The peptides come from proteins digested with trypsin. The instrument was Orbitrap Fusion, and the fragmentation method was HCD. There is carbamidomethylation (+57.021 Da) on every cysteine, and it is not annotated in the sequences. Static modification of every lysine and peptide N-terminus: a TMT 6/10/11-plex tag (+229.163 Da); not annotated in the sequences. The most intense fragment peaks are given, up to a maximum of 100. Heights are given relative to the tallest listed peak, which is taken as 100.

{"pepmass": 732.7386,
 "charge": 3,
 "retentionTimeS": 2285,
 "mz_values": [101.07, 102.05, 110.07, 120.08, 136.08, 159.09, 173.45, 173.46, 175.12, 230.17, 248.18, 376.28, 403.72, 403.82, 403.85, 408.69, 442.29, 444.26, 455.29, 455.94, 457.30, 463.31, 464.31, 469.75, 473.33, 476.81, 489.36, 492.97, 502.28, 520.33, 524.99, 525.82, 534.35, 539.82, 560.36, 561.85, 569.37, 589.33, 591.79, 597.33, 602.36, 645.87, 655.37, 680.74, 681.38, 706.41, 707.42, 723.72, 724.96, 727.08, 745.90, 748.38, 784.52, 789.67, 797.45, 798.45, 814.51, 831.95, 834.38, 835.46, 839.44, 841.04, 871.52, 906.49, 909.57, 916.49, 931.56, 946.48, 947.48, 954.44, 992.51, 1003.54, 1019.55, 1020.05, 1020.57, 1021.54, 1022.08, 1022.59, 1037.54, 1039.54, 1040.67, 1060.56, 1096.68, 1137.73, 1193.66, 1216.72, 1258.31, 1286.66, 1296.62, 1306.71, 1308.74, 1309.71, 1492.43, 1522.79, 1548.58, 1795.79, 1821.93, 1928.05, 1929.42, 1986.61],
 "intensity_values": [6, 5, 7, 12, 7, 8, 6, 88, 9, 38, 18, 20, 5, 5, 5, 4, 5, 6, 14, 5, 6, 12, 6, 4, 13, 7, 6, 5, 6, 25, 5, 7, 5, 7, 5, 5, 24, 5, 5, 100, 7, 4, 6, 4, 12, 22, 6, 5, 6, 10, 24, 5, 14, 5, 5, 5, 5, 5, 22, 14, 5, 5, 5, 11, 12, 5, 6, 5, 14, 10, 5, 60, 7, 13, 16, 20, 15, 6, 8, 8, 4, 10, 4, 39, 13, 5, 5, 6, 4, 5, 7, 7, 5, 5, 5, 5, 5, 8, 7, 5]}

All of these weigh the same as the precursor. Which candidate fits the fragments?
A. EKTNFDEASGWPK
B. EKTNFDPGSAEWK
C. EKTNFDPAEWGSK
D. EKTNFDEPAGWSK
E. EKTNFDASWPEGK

Answer: C, EKTNFDPAEWGSK.

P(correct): 0.90
Matched peaks:
b6 2+: 597.33
y7: 1003.54
cleaved tag: 230.17
y3: 520.33
b9 2+: 745.90
y4: 706.41
y1: 376.28
y5: 835.46
b6: 1193.66
y2: 463.31
Imm-F: 120.08
b8 2+: 681.38
y6: 906.49
Imm-W: 159.09
b5 2+: 539.82
b4: 931.56
y7 2+: 502.28
Imm-E: 102.05
b7 2+: 645.87